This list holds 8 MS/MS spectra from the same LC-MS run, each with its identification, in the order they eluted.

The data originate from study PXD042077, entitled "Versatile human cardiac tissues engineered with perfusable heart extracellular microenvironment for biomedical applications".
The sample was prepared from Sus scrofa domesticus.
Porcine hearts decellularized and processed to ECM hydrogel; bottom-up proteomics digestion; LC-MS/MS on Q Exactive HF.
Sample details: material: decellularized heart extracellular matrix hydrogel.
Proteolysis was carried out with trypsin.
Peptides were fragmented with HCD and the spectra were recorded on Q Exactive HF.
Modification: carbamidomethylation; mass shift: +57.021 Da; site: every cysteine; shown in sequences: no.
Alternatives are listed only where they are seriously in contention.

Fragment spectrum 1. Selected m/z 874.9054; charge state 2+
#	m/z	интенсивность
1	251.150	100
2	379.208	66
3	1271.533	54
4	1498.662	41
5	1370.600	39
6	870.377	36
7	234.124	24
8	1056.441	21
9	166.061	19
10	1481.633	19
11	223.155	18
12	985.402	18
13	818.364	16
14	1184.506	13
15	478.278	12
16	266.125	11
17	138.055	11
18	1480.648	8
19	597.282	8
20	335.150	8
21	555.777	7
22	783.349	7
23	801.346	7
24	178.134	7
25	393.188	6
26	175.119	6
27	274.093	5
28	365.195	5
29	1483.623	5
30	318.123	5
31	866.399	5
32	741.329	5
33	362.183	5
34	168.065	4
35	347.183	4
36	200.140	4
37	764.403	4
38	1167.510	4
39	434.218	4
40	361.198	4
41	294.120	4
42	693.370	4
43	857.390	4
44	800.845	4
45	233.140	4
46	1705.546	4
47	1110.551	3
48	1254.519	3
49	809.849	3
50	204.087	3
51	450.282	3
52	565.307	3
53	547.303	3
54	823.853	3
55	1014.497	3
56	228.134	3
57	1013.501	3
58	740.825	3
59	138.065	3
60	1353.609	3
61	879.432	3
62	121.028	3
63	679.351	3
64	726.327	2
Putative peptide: LHQVSQADSGEYVCR (0.99)
Molecular formula: C72H113N23O26S
Precursor error: +0.8 ppm
Explained intensity: 79%
Cleavages seen: 14 of 14
Matched peaks:
175.119 → y1
200.140 → internal QV-28
223.155 → a2
228.134 → internal QV
233.140 → b2-18
251.150 → b2
266.125 → internal HQ
318.123 → y2-17
335.150 → y2
361.198 → b3-18
362.183 → b3-17
365.195 → internal HQV
379.208 → b3
434.218 → y3
450.282 → a4
478.278 → b4
547.303 → b5-18
565.307 → b5
597.282 → y4
693.370 → b6
726.327 → y5
740.825 → y13-18^2
741.329 → y13-18^2 isotope
764.403 → b7
783.349 → y6
809.849 → y14-17^2
818.364 → y14^2
866.399 → precursor-17^2
870.377 → y7
879.432 → b8
985.402 → y8
1056.441 → y9
1184.506 → y10
1271.533 → y11
1370.600 → y12
1480.648 → y13-18
1481.633 → y13-17
1498.662 → y13

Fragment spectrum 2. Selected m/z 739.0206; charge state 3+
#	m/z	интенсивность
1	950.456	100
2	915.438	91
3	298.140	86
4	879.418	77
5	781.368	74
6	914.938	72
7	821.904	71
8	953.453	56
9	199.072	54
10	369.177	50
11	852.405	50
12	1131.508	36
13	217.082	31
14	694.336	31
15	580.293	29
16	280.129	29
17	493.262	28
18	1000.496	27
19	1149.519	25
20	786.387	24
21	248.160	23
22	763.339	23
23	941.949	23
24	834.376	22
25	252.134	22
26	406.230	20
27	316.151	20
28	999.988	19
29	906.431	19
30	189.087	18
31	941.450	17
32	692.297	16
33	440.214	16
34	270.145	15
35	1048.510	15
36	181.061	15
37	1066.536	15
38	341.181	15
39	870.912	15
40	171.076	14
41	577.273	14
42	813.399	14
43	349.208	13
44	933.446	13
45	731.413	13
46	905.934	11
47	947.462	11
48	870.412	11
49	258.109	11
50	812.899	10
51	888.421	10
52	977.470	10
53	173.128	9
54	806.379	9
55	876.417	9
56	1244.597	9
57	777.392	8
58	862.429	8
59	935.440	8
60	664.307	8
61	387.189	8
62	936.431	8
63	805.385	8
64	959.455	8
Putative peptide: ESVAADAGRYEITASNSSGTTK (0.99)
Molecular formula: C90H147N27O38
Precursor error: -0.0 ppm
Explained intensity: 80%
Cleavages seen: 16 of 21
Matched peaks:
189.087 → a2
199.072 → b2-18
217.082 → b2
248.160 → y2
258.109 → internal AAD
298.140 → b3-18
316.151 → b3
349.208 → y3
369.177 → b4-18
387.189 → b4
406.230 → y4
440.214 → b5-18
493.262 → y5
580.293 → y6
694.336 → y7
781.368 → y8
786.387 → y15^2
812.899 → y16-18^2
813.399 → y16-17^2
821.904 → y16^2
852.405 → y9
870.412 → y17-18^2
870.912 → y17-17^2
879.418 → y17^2
905.934 → y18-18^2
906.431 → y18-17^2
914.938 → y18^2
915.438 → y18^2 isotope
935.440 → y10-18
936.431 → y10-17
941.450 → y19-18^2
941.949 → y19-17^2
950.456 → y19^2
953.453 → y10
999.988 → y20^2
1000.496 → y20^2 isotope
1066.536 → y11
1131.508 → b11-18
1149.519 → b11
1244.597 → b12-18

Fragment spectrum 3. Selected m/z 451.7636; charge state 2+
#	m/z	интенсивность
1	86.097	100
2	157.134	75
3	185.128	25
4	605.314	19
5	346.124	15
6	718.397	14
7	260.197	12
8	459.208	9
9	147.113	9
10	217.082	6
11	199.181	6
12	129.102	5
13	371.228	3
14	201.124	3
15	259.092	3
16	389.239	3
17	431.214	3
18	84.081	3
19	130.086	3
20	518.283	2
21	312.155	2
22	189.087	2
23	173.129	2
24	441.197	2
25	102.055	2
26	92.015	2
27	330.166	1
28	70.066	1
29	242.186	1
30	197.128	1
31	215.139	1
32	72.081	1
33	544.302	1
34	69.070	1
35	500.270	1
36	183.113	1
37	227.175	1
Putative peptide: ALISEEIK (0.99)
Molecular formula: C40H71N9O14
Precursor error: +0.7 ppm
Explained intensity: 96%
Cleavages seen: 6 of 7
Matched peaks:
84.081 → immonium K-17
86.097 → immonium L/I
102.055 → immonium E
129.102 → y1-18
130.086 → y1-17
147.113 → y1
157.134 → a2
173.129 → internal IS-28
183.113 → internal IS-18
185.128 → b2
189.087 → internal SE-28
199.181 → internal LI-28
201.124 → internal IS
217.082 → internal SE
227.175 → internal LI
242.186 → y2-18
259.092 → internal EE
260.197 → y2
312.155 → internal ISE-18
330.166 → internal ISE
346.124 → internal SEE
371.228 → y3-18
389.239 → y3
459.208 → internal ISEE
500.270 → y4-18
518.283 → y4
605.314 → y5
718.397 → y6

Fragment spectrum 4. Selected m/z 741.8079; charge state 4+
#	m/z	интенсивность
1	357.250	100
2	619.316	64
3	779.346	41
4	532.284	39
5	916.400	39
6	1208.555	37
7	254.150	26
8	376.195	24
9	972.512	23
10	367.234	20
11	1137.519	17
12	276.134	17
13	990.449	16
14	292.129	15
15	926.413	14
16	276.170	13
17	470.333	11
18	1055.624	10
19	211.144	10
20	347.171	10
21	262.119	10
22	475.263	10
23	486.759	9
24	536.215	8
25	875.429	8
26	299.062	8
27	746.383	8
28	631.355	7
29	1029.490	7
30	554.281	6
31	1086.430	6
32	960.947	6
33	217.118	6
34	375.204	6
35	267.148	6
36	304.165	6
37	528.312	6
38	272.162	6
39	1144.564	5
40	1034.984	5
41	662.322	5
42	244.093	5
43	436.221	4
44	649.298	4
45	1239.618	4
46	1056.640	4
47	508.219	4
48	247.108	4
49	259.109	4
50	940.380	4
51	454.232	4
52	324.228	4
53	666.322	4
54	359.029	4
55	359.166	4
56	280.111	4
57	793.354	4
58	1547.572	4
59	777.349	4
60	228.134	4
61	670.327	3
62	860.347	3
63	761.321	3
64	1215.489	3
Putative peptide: SGFFNLQEDNHKGCDECFCSGVSNR (0.90)
Molecular formula: C121H178N38O44S3
Precursor error: +0.1 ppm
Explained intensity: 31%
Cleavages seen: 10 of 24
Matched peaks:
292.129 → b3
359.166 → y3-17
375.204 → internal FNL
376.195 → y3
475.263 → y4
532.284 → y5
536.215 → b5-17
619.316 → y6
649.298 → b6-17
666.322 → b6
777.349 → b7-17
779.346 → y7
926.413 → y8
1215.489 → y10
1547.572 → y13
Probable co-eluting peptide: FQAFDEDTGQVAR/2 at m/z 742.34, with b2 276.134, b3 347.171, y6 631.355, y7 746.383, y9 990.449, y10 1137.519, y11 1208.555

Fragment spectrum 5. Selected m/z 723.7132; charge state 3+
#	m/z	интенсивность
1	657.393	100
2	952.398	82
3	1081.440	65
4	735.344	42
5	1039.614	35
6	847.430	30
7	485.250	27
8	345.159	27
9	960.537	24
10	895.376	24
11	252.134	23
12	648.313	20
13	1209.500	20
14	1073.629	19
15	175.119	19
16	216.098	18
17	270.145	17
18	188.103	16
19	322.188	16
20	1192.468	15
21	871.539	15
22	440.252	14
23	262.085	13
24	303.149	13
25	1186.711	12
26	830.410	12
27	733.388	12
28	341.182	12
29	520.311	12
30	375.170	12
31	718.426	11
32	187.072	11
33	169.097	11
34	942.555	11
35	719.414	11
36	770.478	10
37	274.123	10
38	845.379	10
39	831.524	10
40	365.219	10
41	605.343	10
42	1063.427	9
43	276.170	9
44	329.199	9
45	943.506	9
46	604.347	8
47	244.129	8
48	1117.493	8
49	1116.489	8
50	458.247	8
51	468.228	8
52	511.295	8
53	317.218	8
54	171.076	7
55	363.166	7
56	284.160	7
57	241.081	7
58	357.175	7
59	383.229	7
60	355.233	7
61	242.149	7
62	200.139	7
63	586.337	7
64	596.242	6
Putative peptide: ICAINSEGVGEPATIPGSVVAK (0.90)
Molecular formula: C93H157N25O32S
Precursor error: +1.4 ppm
Explained intensity: 35%
Cleavages seen: 9 of 21
Matched peaks:
200.139 → y2-18
244.129 → internal GSV
252.134 → internal PAT-18
270.145 → internal PAT
274.123 → b2
317.218 → y3
329.199 → y7^2
341.182 → internal PGSV
345.159 → b3
383.229 → internal PATI
440.252 → internal PGSVV
458.247 → b4
520.311 → y11^2
604.347 → y13-18^2
657.393 → y7
770.478 → y8
845.379 → b8
847.430 → y18-18^2
942.555 → y10
1039.614 → y11
Probable co-eluting peptide: NTFKIENLQEGCSYYFR/3 at m/z 723.68, with y1 175.119, b2 216.098, y2 322.188, b3 363.166, y3 485.250, y4 648.313, b6 733.388, y5 735.344, y6 895.376, y7 952.398, y8 1081.440, y9 1209.500

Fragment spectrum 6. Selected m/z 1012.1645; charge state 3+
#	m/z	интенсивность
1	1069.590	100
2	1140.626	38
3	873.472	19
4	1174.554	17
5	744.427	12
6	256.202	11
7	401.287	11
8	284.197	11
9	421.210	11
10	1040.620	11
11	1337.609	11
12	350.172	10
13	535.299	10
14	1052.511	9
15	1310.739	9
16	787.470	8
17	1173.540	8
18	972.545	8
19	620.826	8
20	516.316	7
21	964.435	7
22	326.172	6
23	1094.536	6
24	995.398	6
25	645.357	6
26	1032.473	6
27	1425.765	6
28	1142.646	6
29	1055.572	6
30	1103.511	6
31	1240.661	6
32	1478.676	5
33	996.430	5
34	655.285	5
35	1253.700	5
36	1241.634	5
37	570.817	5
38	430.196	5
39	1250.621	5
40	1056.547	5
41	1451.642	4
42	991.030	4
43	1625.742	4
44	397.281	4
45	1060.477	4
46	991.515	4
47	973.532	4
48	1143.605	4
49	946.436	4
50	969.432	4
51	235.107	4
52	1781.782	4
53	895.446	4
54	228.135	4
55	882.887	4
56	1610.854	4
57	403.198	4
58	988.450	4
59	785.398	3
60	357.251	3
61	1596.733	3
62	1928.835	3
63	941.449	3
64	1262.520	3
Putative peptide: SVYAVSSNHSAAYNGTDGLAPVEVEDLLR (0.99)
Molecular formula: C131H204N36O47
Precursor error: +1.2 ppm
Explained intensity: 61%
Cleavages seen: 18 of 28
Matched peaks:
235.107 → internal YA
326.172 → internal PVE
350.172 → b3
401.287 → y3
403.198 → b4-18
421.210 → b4
516.316 → y4
535.299 → y9^2
570.817 → y10^2
645.357 → y5
744.427 → y6
873.472 → y7
882.887 → b18-17^2
972.545 → y8
1032.473 → b10
1069.590 → y9
1103.511 → b11
1140.626 → y10
1174.554 → b12
1253.700 → y11
1310.739 → y12
1337.609 → b13
1425.765 → y13
1451.642 → b14
1781.782 → b18

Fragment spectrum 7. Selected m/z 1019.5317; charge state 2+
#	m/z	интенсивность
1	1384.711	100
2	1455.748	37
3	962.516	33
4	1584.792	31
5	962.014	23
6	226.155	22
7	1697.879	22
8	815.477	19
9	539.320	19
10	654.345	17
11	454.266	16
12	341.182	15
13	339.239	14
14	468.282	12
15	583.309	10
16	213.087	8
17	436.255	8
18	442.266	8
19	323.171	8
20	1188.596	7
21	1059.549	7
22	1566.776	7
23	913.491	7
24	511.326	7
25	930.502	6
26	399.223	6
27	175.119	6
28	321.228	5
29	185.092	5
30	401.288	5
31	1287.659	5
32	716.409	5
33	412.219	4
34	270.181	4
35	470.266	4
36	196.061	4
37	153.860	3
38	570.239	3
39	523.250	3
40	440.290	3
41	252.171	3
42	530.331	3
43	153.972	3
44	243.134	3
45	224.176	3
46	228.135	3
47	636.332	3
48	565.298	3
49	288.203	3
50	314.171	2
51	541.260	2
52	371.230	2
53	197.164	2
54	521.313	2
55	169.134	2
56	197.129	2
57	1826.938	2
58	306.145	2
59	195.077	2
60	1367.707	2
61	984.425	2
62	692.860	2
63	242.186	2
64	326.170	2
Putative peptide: DPKLEAPVEEDVWEILR (0.99)
Molecular formula: C92H144N22O30
Precursor error: +3.4 ppm
Explained intensity: 88%
Cleavages seen: 16 of 16
Matched peaks:
169.134 → internal PV-28
175.119 → y1
185.092 → a2
195.077 → b2-18
197.129 → internal PV
213.087 → b2
226.155 → internal PK
242.186 → internal KL
243.134 → internal LE
288.203 → y2
314.171 → internal LEA
323.171 → b3-18
326.170 → internal PVE
339.239 → internal PKL
341.182 → b3
371.230 → internal KLE
401.288 → y3
436.255 → b4-18
442.266 → internal KLEA
454.266 → b4
468.282 → internal PKLE
530.331 → y4
539.320 → internal PKLEA
565.298 → b5-18
570.239 → internal PVEED
583.309 → b5
636.332 → b6-18
654.345 → b6
692.860 → y11^2
716.409 → y5
815.477 → y6
913.491 → y15^2
930.502 → y7
962.014 → y16^2
962.516 → y16^2 isotope
1059.549 → y8
1188.596 → y9
1287.659 → y10
1384.711 → y11
1455.748 → y12
1566.776 → y13-18
1584.792 → y13
1697.879 → y14

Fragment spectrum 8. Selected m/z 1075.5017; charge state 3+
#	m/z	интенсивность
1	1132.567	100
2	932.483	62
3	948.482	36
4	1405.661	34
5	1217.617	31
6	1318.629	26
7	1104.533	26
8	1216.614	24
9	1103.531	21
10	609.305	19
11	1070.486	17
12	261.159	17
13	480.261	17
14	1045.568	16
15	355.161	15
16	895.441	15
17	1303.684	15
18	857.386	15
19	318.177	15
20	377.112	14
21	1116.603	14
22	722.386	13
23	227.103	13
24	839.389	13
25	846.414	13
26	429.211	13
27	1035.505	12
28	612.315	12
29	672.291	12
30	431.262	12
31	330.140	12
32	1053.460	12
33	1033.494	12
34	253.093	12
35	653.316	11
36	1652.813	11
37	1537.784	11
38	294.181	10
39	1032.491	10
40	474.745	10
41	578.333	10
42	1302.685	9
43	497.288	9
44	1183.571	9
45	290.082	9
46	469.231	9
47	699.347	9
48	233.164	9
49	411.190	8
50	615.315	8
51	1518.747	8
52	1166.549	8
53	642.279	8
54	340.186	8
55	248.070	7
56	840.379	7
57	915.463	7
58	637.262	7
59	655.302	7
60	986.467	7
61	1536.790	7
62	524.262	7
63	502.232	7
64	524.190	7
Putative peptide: SQNVNEGQNVLFSCEISGEPSPEIEWFK (0.99)
Molecular formula: C141H210N36O49S
Precursor error: +2.0 ppm
Explained intensity: 43%
Cleavages seen: 15 of 27
Matched peaks:
294.181 → y2
330.140 → b3
340.186 → internal PEI
377.112 → internal SCE
411.190 → internal EPSP
429.211 → b4
469.231 → internal PEIE
474.745 → y7^2
480.261 → y3
609.305 → y4
653.316 → internal PSPEIE
672.291 → b6
722.386 → y5
948.482 → y7
1035.505 → y8
1053.460 → b10-17
1070.486 → b10
1132.567 → y9
1166.549 → b11-17
1183.571 → b11
1318.629 → y11
1405.661 → y12
1518.747 → y13
Probable co-eluting peptide: FLVHDSFWALPEQFLGNK/2 at m/z 1074.55, with b2 261.159, y3 318.177, y4 431.262, b4 497.288, y5 578.333, b5 612.315, b6 699.347, b7 846.414, y8 932.483, b8 1032.491, y9 1045.568, b9 1103.531, y10 1116.603, b10 1216.614, y11 1302.685, y13 1536.790